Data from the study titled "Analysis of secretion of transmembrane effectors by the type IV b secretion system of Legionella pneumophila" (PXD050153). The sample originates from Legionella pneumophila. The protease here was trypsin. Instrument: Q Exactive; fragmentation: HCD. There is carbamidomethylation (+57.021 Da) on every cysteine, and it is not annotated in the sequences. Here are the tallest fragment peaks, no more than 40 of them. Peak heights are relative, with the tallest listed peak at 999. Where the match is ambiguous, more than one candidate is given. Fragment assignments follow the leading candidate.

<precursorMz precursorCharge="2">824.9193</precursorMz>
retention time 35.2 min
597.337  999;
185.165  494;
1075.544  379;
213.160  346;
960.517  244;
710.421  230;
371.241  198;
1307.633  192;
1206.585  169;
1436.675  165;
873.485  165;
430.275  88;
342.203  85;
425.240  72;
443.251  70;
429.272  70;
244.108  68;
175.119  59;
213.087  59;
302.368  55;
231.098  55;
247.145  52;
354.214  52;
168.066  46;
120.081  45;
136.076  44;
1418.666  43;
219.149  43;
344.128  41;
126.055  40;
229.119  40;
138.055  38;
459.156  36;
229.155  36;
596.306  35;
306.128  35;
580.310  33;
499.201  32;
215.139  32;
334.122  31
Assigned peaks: {"175.119": "y1", "371.241": "y3", "597.337": "y5", "710.421": "y6", "873.485": "y7", "960.517": "y8", "1075.544": "y9", "1206.585": "y10", "1307.633": "y11", "1436.675": "y12", "213.160": "b2", "342.203": "b3", "443.251": "b4", "354.214": "y3-NH3", "580.310": "y5-NH3", "1418.666": "y12-H2O", "425.240": "b4-H2O", "185.165": "a2", "213.087": "int ET-H2O", "229.119": "int VE", "231.098": "int ET", "136.076": "imm. Y"}
Peptide call: LVETMDSYIPEPVR
How sure: 0.99
Mods: none | Chemical formula: C73H117N17O24S | Monoisotopic mass: 1647.8178 Da | Error: +3.8 ppm | Explained intensity: 84% | Bond coverage: 10 of 13 | Source protein: Elongation factor Tu (tuf1, Q5ZYP5) | Protein positions: 194-207 | Taxon: Legionella pneumophila | Neutral mass: 1647.824 Da | Order taken from the database: L1-V2, P10-E11, P12-V13